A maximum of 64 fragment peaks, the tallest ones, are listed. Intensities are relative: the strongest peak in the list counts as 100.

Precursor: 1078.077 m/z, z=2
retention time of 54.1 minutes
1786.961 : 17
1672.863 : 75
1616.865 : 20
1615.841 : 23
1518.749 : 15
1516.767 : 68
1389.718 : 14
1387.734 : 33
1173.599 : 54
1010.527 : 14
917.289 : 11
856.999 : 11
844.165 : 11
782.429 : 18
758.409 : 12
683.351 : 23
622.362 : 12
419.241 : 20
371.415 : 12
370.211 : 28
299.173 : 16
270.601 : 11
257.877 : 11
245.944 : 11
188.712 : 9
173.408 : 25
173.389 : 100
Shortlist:
1) ALNALGVETIYDLVTYFPR (0.99)
Modified residues: none
Chemical formula: C101H155N23O29
Intensity explained: 57%
From protein: ATP-dependent DNA helicase RecG (recG, A0A0D8FYG0)
Measured neutral mass: 2154.139 Da
Peak identities: y3 419.241 | y5 683.351 | y6 782.429 | y8 1010.527 | y9 1173.599 | y11 1387.734 | y12 1516.767 | y13 1615.841 | y14 1672.863 | b3 299.173 | b4 370.211 | b7-NH3 622.362

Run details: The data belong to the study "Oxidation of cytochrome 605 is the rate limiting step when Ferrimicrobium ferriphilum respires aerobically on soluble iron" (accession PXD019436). Organism: Ferrimicrobium acidiphilum DSM 19497. Recorded for this sample: run type: fraction series; strain: DSM 19497; material: cells; fraction: basic reverse phase fraction 06. The peptides result from digestion with trypsin. Spectra from Orbitrap Fusion, fragmentation method HCD.